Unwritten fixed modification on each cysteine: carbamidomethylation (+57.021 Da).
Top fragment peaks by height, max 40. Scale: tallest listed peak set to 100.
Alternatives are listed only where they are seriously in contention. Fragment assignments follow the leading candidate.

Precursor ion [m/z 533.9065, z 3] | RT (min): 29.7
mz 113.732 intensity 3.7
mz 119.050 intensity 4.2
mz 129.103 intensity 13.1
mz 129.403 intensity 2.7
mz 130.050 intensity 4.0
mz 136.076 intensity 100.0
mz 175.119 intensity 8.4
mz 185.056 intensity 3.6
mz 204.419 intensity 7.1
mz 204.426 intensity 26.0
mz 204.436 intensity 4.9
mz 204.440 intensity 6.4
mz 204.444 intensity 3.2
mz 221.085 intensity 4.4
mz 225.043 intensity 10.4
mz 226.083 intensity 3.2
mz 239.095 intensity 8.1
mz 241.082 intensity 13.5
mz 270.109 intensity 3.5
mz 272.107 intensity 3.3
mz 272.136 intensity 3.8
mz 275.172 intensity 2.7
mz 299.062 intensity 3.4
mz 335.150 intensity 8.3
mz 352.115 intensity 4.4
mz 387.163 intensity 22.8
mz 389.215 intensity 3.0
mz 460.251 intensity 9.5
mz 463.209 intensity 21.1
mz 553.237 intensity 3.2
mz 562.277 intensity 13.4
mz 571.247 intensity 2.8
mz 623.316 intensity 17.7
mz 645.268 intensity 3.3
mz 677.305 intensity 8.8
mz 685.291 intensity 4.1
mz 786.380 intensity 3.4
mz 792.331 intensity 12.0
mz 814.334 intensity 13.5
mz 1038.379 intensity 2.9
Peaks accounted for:
y1-H2O	129.10
imm Y	136.08
b2	272.14
y2	275.17
b3	387.16
y3	389.22
y4	460.25
b5-H2O	553.24
b5	571.25
y5	623.32
b6	685.29
y6	786.38
b7	814.33
Best hit: RDDPSNEYYANQK
Confidence: near certain, 99%
PTMs: none
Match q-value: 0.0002
Measured neutral mass: 1598.698 Da

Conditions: Proteins were proteolysed with trypsin. Instrument used: Q Exactive.